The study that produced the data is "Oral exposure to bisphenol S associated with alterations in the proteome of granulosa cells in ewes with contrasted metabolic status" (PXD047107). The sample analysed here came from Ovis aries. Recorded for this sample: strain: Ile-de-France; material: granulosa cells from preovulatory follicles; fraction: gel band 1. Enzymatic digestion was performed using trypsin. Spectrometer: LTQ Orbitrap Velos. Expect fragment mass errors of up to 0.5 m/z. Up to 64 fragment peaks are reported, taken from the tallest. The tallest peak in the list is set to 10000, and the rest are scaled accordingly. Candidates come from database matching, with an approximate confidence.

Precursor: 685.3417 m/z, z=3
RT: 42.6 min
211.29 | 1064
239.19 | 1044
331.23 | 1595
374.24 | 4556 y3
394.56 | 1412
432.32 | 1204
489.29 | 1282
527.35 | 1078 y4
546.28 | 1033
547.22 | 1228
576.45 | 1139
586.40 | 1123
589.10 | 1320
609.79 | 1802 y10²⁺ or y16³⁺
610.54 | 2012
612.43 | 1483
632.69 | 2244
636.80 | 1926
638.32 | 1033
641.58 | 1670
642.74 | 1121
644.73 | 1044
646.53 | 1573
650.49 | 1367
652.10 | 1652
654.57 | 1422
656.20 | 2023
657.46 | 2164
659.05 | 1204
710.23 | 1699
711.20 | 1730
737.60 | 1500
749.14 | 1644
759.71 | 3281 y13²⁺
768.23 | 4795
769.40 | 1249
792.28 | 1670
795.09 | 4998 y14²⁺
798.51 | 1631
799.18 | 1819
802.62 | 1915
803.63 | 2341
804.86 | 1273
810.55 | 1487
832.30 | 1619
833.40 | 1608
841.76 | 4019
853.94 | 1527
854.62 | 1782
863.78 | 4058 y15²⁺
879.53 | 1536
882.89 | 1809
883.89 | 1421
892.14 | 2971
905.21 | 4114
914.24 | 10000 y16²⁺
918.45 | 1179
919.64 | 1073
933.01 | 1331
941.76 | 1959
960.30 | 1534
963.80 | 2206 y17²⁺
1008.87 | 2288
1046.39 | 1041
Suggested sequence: KVTHAVVTVPAYFNDAQR plus a calcium ion in place of two protons (+37.947 Da), site not determined
Probability: 90%
Observed mass: 2053.003 Da